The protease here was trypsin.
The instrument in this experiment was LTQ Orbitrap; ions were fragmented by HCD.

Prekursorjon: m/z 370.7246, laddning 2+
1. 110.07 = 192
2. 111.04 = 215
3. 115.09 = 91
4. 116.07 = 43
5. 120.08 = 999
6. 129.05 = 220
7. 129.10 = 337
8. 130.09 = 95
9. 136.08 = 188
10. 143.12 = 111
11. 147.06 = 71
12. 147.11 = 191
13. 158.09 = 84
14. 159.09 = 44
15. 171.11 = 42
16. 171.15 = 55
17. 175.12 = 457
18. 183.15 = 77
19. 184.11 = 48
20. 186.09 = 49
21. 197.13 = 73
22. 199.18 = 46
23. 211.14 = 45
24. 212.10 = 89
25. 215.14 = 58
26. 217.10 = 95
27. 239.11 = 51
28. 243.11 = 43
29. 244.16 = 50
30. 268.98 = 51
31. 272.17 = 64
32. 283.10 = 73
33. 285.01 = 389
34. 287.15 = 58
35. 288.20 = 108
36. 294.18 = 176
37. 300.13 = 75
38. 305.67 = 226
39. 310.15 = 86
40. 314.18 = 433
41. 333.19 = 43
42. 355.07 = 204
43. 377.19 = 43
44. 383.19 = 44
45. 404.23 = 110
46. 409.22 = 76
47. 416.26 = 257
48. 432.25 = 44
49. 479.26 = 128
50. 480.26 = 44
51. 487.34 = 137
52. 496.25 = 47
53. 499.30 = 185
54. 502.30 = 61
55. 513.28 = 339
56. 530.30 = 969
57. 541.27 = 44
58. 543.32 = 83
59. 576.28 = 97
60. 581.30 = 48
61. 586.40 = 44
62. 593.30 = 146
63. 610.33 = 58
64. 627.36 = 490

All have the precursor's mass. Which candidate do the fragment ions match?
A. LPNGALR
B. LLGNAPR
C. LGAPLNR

LPNGALR, listed as A. Matched b and y ions by option: 7 for A, 4 for B and 5 for C.

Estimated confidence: highly likely
Ion assignments:
530.30,y5
627.36,y6
175.12,y1
314.18,y6(2+)
513.28,y5-NH3
416.26,y4
305.67,y6-NH3(2+)
288.20,y2
158.09,y1-NH3
183.15,a2
610.33,y6-NH3
211.14,b2
243.11,internal NGA